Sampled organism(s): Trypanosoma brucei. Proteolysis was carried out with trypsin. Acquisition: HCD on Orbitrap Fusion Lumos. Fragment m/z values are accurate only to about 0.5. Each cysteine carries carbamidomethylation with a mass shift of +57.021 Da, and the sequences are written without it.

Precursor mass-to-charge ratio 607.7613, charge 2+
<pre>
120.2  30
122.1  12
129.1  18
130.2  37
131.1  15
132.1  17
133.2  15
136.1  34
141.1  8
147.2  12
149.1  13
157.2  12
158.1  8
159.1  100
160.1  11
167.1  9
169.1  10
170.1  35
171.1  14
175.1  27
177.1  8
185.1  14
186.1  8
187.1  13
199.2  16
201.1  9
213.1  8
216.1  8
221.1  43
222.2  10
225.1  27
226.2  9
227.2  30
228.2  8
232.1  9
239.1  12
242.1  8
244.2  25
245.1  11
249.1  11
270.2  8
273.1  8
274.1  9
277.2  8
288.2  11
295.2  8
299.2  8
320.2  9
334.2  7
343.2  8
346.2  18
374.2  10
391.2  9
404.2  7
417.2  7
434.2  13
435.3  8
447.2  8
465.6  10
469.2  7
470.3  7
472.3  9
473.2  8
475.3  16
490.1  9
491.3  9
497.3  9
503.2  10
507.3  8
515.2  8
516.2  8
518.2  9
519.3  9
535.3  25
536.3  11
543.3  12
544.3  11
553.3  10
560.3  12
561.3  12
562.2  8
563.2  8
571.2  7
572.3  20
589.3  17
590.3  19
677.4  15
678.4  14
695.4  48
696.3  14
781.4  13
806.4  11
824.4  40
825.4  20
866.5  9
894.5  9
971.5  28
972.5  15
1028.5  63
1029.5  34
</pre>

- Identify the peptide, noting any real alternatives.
  WGFECTCVR
ID confidence: very strong

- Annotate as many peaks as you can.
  {"y8": 1028.5, "y5": 695.4, "y6": 824.4, "y8 13C": 1029.5, "imm F": 120.2, "y7": 971.5, "y1": 175.1, "y4": 535.3, "b2": 244.2, "y6 13C": 825.4, "y7 13C": 972.5, "y5 13C": 696.3, "b6": 781.4, "y3": 434.2, "y1-H2O": 157.2, "y6-H2O": 806.4, "y4 13C": 536.3, "y2": 274.1, "b3": 391.2, "a2": 216.1, "y3-NH3": 417.2}

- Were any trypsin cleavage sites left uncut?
  No, none.

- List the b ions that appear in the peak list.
  b2, b3 and b6.

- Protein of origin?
  SET domain-containing protein (Tb03.27F10.740, Q57WV8), residues 287 to 295.

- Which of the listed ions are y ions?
  y1, y2, y3, y4, y5, y6, y7 and y8.